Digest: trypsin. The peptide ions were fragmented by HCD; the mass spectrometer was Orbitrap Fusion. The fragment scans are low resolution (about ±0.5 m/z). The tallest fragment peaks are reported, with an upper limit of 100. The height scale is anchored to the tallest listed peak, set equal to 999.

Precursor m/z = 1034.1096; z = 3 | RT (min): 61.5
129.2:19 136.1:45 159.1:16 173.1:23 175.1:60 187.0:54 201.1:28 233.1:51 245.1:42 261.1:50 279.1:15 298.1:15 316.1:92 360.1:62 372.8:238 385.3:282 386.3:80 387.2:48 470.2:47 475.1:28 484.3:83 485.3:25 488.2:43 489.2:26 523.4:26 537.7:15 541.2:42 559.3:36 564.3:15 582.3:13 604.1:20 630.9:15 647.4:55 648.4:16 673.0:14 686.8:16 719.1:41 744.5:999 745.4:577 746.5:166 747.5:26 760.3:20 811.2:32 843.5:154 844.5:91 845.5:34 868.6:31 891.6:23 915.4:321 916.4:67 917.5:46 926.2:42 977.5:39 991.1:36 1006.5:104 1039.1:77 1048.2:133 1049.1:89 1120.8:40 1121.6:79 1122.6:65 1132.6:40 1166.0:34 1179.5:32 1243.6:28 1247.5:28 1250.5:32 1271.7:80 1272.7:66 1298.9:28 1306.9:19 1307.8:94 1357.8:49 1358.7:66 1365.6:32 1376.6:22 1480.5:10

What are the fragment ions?
- 744.5: y6
- 745.4: y6 M+1
- 385.3: y3
- 372.8: y6^2
- 843.5: y7
- 1048.2: b20^2
- 1006.5: y8
- 316.1: b3
- 844.5: y7 M+1
- 484.3: y4
- 1271.7: y22^2
- 386.3: y3 M+1
- 1121.6: y9
- 916.4: b10
- 1358.7: b25^2
- 1122.6: y9 M+1
- 175.1: y1
- 647.4: y5
- 187.0: b2
- 1357.8: y24^2
- 470.2: b5-H2O
- 917.5: b10 M+1
- 136.1: imm Y
- 488.2: b5
- 541.2: b6-H2O
- 1132.6: b12
- 559.3: b6
- 1365.6: y11
- 1250.5: y10
- 1247.5: b13
- 485.3: y4 M+1
- 1376.6: b14
- 760.3: b9
- 159.1: a2
- 648.4: y5 M+1

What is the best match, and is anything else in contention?
ADEATAGGSRSEDEDEDDEDYVPYVPLR (99%)